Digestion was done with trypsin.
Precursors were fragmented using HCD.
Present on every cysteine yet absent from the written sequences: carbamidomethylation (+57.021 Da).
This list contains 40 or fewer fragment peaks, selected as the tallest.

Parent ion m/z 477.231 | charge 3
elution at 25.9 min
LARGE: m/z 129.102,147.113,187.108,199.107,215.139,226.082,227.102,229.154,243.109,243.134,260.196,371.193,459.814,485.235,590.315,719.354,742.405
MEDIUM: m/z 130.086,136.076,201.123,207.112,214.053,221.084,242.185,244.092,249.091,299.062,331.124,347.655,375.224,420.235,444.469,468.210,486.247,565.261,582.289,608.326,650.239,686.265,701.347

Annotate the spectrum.
y1 +K at 147.113; y2 +I at 260.196; y3 +D at 375.224; y5 +SQ at 590.315; y6 +E at 719.354; b2 +LE at 243.134; b3 +Q at 371.193; b4 +N at 485.235; b5 +P at 582.289; y1-H2O at 129.102; y1-NH3 at 130.086; y2-H2O at 242.185; y6-H2O at 701.347; b4-NH3 at 468.210; b5-NH3 at 565.261; a2 at 215.139; internal PE-CO at 199.107; internal PE at 227.102; internal QN at 243.109; internal QD at 244.092; internal SQD at 331.124; internal PEESQD at 686.265

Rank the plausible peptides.
LEQNPEESQDIK (0.99)

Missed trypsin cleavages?
Count: 0.

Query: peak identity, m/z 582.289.
The m/z 582.289 peak is b5, meaning the first 5 residues (LEQNP), charge 1+.

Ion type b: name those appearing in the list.
b2, b3, b4 and b5.

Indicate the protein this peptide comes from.
POU domain, class 5, transcription factor 1 (POU5F1, Q01860), residues 129 to 140.